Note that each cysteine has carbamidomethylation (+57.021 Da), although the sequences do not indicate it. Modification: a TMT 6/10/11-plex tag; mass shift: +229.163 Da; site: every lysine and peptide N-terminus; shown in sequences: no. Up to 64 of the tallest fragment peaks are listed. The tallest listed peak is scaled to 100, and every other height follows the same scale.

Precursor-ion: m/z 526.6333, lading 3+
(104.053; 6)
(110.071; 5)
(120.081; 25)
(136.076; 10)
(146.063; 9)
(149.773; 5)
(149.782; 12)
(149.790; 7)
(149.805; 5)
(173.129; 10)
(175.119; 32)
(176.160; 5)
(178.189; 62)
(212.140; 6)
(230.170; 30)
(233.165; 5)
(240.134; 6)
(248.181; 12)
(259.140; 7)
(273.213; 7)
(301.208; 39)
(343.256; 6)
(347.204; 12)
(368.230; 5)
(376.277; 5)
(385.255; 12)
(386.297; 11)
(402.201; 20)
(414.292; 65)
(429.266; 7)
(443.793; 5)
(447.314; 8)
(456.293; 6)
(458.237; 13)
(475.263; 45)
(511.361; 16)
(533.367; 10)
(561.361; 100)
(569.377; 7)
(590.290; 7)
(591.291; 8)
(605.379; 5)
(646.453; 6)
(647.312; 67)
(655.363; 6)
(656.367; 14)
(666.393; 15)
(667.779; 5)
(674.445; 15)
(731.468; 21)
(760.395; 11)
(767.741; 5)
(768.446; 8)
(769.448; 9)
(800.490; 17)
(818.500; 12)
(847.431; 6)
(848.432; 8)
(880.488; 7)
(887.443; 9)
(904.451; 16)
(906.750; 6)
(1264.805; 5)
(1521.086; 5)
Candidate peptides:
* AIFIGSLGDQATR | firm
PTMs: only the fixed ones | Elemental formula: C67[13C]4H117N18[15N]O21 | Calculated mass: 1576.8776 Da | Mass error: +0.3 ppm | Share of listed intensity explained: 60% | Cleavages seen: 11 of 12 | Organism: Homo sapiens | Measured neutral mass: 1576.878 Da
Labelled peaks:
(104.053; 6) unknown
(110.071; 5) unknown
(120.081; 25) imm. F
(136.076; 10) unknown
(146.063; 9) unknown
(149.773; 5) unknown
(149.782; 12) unknown
(149.790; 7) unknown
(149.805; 5) unknown
(173.129; 10) unknown
(175.119; 32) y1
(176.160; 5) unknown
(178.189; 62) unknown
(212.140; 6) unknown
(230.170; 30) intact tag
(233.165; 5) unknown
(240.134; 6) unknown
(248.181; 12) unknown
(259.140; 7) y2-NH3
(273.213; 7) a1
(301.208; 39) b1
(343.256; 6) unknown
(347.204; 12) y3
(368.230; 5) unknown
(376.277; 5) unknown
(385.255; 12) unknown
(386.297; 11) a2
(402.201; 20) unknown
(414.292; 65) b2
(429.266; 7) unknown
(443.793; 5) unknown
(447.314; 8) unknown
(456.293; 6) unknown
(458.237; 13) y4-NH3
(475.263; 45) y4
(511.361; 16) unknown
(533.367; 10) a3
(561.361; 100) b3
(569.377; 7) unknown
(590.290; 7) y5
(591.291; 8) unknown
(605.379; 5) unknown
(646.453; 6) a4
(647.312; 67) y6
(655.363; 6) unknown
(656.367; 14) unknown
(666.393; 15) unknown
(667.779; 5) unknown
(674.445; 15) b4
(731.468; 21) b5
(760.395; 11) y7
(767.741; 5) unknown
(768.446; 8) unknown
(769.448; 9) unknown
(800.490; 17) b6-H2O
(818.500; 12) b6
(847.431; 6) y8
(848.432; 8) unknown
(880.488; 7) unknown
(887.443; 9) unknown
(904.451; 16) y9
(906.750; 6) unknown
(1264.805; 5) unknown
(1521.086; 5) unknown

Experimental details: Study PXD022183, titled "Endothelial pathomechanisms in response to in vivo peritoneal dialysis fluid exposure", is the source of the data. Biological source: Homo sapiens. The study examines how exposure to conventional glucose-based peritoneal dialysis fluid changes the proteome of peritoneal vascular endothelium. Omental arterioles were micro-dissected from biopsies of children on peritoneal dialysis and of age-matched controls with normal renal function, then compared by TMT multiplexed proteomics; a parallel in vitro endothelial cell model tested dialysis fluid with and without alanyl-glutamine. Enzymatic digestion was performed using trypsin. For these measurements the instrument was Q Exactive and fragmentation was done by HCD.